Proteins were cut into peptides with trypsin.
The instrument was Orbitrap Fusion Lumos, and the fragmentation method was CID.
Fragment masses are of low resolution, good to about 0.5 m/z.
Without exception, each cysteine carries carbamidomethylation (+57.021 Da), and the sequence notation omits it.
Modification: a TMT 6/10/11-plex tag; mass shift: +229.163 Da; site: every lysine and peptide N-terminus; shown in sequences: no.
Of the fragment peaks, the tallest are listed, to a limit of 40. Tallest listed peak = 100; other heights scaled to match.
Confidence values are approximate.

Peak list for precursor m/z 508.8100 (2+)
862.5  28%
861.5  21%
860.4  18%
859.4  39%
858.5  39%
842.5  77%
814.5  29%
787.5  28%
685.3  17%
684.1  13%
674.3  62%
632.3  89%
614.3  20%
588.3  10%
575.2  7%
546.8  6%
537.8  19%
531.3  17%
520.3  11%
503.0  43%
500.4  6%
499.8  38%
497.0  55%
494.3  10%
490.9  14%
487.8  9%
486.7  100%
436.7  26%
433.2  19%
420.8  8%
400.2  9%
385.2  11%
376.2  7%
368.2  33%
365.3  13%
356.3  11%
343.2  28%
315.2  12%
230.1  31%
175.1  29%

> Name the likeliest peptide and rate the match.
LGMTPIR 98%

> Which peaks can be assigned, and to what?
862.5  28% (none)
861.5  21% (none)
860.4  18% (none)
859.4  39% (none)
858.5  39% (none)
842.5  77% (b6)
814.5  29% (a6)
787.5  28% (none)
685.3  17% (none)
684.1  13% (none)
674.3  62% (y6)
632.3  89% (b4)
614.3  20% (b4-H2O)
588.3  10% (none)
575.2  7% (none)
546.8  6% (none)
537.8  19% (none)
531.3  17% (b3)
520.3  11% (none)
503.0  43% (none)
500.4  6% (none)
499.8  38% (prec-H2O 2+)
497.0  55% (none)
494.3  10% (none)
490.9  14% (none)
487.8  9% (none)
486.7  100% (none)
436.7  26% (none)
433.2  19% (none)
420.8  8% (none)
400.2  9% (b2)
385.2  11% (y3)
376.2  7% (none)
368.2  33% (y3-NH3)
365.3  13% (none)
356.3  11% (none)
343.2  28% (b1)
315.2  12% (a1)
230.1  31% (none)
175.1  29% (y1)

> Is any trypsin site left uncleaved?
Count: 0.

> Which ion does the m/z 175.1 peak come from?
m/z 175.1 is due to y1, that is, the last residue (R), charge 1+.

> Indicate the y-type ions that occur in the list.
y1, y3 and y6.

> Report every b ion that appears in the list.
b1, b2, b3, b4 and b6.